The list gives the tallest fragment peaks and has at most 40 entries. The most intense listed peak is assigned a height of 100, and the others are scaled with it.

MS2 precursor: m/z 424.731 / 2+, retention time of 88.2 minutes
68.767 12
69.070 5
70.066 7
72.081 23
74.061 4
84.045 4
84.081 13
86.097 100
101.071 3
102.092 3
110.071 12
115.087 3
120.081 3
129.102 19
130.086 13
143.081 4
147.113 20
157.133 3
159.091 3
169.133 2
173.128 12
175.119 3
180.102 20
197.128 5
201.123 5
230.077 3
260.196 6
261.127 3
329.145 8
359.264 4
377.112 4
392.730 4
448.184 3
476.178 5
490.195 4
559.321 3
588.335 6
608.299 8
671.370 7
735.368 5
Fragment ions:
147.113: y1
260.196: y2
359.264: y3
588.335: y5
735.368: y6
261.127: b2
490.195: b4
129.102: y1-H2O
130.086: y1-NH3
671.370: y6-CH4SO
197.128: b2-CH4SO
392.730: prec-CH4SO²⁺
230.077: internal-ND
329.145: internal-NDV
377.112: internal-M[Oxidation]ND
476.178: internal-M[Oxidation]NDV
72.081: Imm-V
84.081: Imm-K-NH3
86.097: Imm-L/I
Putative IDs:
  IM[Oxidation]NDVIK: 99%
Intensity explained: 68%
Bond coverage: 5 of 6
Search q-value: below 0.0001
Precursor neutral mass: 847.447 Da

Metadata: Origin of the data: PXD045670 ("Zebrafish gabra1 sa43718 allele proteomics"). Source species: Danio rerio. TCA precipitation, PreOmics iST tryptic digestion, C18 nanoLC (180 min gradient), Q Exactive Plus DDA top10 positive mode, label-free spectral counts. Conditions of this sample: material: whole brain homogenate. Cleaved with trypsin.